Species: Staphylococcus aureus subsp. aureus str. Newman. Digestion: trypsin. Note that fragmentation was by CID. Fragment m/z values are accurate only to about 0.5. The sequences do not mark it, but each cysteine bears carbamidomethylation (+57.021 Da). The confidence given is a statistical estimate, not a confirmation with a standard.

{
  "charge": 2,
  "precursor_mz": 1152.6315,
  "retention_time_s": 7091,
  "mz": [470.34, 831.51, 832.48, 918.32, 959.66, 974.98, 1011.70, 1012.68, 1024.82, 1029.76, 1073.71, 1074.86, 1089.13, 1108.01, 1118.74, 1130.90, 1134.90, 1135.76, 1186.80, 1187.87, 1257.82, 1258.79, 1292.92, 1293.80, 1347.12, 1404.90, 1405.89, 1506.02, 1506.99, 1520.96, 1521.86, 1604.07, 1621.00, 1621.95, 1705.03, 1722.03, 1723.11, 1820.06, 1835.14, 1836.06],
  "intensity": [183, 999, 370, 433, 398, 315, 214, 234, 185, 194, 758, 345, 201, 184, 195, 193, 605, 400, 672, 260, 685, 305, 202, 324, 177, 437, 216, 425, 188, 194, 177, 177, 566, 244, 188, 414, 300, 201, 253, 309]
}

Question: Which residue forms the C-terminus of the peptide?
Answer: Lysine, K.

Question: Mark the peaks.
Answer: b5 = 470.34, y8 = 831.51, y8 M+1 = 832.48, y17^2 = 918.32, y9 = 959.66, y18^2 = 974.98, b10-H2O = 1029.76, y10 = 1073.71, y10 M+1 = 1074.86, b11 = 1118.74, y11 = 1186.80, y11 M+1 = 1187.87, y12 = 1257.82, y12 M+1 = 1258.79, y13 = 1404.90, y13 M+1 = 1405.89, y14 = 1506.02, y14 M+1 = 1506.99, y15 = 1621.00, y15 M+1 = 1621.95, y16-NH3 = 1705.03, y16 = 1722.03, y16 M+1 = 1723.11, y17 = 1835.14, y17 M+1 = 1836.06

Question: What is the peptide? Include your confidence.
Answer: GAEVILTDTFALNKPAQGLFAK
Assignment confidence: firm, 99%

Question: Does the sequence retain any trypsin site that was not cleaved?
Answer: No.

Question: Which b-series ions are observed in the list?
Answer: b5 and b11.

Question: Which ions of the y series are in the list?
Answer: y8, y9, y10, y11, y12, y13, y14, y15, y16, y17 and y18.

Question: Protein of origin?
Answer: Acetyltransferase, GNAT family protein (NWMN_1331, A0A0H3KGF0), residues 117 to 138.